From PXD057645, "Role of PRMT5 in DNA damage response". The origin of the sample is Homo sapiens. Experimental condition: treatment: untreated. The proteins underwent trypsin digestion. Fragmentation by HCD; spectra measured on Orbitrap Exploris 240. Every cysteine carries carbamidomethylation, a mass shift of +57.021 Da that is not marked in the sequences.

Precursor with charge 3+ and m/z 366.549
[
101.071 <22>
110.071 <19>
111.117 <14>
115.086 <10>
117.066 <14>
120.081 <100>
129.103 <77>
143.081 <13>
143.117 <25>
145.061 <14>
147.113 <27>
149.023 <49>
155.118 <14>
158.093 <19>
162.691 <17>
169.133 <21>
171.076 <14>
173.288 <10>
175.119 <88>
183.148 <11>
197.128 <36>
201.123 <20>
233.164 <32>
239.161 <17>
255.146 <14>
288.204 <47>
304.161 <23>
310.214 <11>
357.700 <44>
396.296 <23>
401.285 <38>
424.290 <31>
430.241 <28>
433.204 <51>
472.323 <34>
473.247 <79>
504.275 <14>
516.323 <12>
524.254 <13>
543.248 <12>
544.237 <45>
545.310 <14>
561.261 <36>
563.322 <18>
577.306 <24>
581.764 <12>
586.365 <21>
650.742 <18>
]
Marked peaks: {"Q immonium": 101.07, "y1-17": 158.09, "y1": 175.12, "y2": 304.16, "internal PVI": 310.21, "a4": 396.30, "b4": 424.29, "y3": 433.20, "y4-18": 543.25, "y4-17": 544.24, "y4": 561.26}
Peptide: KVPVIQEER
Certainty: 0.99
Modifications: none
Matched intensity: 27%
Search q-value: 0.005
Organism: Homo sapiens
Observed mass: 1096.625 Da
Order not shown by the fragments: K1-V4